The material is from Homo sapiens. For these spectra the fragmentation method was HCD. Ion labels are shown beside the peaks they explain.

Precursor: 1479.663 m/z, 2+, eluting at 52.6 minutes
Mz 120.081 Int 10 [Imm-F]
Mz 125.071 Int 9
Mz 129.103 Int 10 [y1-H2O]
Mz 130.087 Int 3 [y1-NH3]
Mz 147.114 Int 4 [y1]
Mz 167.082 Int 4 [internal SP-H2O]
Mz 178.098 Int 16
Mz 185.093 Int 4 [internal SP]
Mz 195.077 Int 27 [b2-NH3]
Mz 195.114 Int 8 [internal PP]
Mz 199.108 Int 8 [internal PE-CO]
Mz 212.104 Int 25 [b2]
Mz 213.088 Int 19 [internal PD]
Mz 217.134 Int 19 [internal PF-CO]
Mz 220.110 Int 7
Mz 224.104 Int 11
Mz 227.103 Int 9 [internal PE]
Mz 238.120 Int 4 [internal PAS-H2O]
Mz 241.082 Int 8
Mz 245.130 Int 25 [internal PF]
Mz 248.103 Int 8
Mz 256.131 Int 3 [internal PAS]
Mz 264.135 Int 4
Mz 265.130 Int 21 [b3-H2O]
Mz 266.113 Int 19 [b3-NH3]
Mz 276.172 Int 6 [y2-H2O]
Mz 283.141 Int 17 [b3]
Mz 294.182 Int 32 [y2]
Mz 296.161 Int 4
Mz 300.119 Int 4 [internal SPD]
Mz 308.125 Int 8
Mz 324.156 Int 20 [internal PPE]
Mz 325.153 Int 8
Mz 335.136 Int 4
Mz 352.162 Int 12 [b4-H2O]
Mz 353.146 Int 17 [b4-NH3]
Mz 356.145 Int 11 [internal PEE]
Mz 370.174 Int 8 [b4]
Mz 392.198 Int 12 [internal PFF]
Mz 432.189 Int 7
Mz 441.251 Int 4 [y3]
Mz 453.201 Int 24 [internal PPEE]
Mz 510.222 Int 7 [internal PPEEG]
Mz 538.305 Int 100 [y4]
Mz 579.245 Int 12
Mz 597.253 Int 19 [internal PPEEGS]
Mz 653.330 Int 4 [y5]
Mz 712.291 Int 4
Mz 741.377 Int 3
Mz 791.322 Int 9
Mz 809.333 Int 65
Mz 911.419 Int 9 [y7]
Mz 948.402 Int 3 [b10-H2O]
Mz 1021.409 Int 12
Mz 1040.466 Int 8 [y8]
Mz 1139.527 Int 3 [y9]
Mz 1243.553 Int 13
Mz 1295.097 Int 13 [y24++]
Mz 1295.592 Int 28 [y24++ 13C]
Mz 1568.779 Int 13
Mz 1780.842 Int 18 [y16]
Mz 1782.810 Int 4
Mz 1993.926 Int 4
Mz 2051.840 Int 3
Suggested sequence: NPASPPEEGSPDPDSTGALVEEEDPFFK
Posterior probability: 90%
Chemical formula: C129H188N30O50
Calculated monoisotopic mass: 2957.3091 Da
Matched intensity: 72%
Bond coverage: 12 of 27
Source protein: Pigment epithelium-derived factor (SERPINF1, P36955)
Protein's organism: Homo sapiens
Precursor neutral mass: 2957.311 Da